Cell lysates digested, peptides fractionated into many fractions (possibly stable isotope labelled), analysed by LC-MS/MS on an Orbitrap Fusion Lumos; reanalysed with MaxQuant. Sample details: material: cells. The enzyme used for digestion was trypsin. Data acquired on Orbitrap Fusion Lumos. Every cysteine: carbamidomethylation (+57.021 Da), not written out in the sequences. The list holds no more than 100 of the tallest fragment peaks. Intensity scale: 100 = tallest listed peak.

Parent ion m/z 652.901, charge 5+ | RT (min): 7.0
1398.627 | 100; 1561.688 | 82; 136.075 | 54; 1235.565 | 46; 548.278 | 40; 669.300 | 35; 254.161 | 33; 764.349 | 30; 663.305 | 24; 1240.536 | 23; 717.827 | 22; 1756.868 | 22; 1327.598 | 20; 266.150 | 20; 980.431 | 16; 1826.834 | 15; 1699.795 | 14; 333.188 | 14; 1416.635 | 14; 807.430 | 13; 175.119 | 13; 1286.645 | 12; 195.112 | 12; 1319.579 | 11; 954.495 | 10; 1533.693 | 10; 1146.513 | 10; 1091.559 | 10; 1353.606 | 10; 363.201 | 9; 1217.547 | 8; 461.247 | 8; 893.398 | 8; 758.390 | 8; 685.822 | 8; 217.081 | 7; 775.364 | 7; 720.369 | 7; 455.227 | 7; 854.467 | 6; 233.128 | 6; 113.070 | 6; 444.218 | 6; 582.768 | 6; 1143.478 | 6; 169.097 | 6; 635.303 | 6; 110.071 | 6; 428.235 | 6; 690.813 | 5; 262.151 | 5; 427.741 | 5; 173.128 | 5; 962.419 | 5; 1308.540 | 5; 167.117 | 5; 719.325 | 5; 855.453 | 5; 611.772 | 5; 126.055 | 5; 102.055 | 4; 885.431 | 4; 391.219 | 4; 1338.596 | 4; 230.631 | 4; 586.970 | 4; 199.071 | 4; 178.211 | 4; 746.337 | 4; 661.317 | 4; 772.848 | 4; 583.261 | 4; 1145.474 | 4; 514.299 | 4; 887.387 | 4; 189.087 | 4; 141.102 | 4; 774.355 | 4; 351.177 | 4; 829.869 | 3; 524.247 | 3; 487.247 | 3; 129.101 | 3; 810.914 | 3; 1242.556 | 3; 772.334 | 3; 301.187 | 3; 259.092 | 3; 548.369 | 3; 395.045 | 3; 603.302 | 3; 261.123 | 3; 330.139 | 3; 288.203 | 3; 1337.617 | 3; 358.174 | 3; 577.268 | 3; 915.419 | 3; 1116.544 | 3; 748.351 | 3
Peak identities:
imm(E)	102.055
imm(H)	110.071
imm(Y)	136.075
internal PA-CO	141.102
internal PP-CO	167.117
internal PA	169.097
y1	175.119
internal SE-CO	189.087
internal PP	195.112
internal SE-H2O	199.071
internal SE	217.081
internal YP-CO	233.128
b2	254.161
internal EE	259.092
internal YP	261.123
y2	262.151
internal PPA	266.150
y3	333.188
internal YPP	358.174
internal PPAP	363.201
b3	391.219
y4-NH3	444.218
internal PPPY	455.227
y4	461.247
internal HKEE	524.247
y5	548.278
b9 2+	582.768
y11-H2O 2+	611.772
y6	663.305
y12 2+	669.300
b11-H2O 2+	690.813
y13 2+	717.827
y7-H2O	746.337
y7	764.349
b13 2+	829.869
y8	893.398
y9-H2O	962.419
y9	980.431
y10	1143.478
b9-H2O	1146.513
b10-H2O	1217.547
b10	1235.565
y11	1240.536
y22 2+	1242.556
y12-H2O	1319.579
b11	1398.627
y13-H2O	1416.635
a12	1533.693
b12	1561.688
y16	1699.795
b15	1826.834
Candidate sequences:
  RPHKEEEEEAYYPPAPPPYSETDSQASR	very high
Mods: none | Calculated monoisotopic mass: 3259.4694 Da | Intensity explained: 74% | Bonds covered: 21 of 27 | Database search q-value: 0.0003 | Order not fixed by the main ion series: R1-P2, K4-E6, P14-A15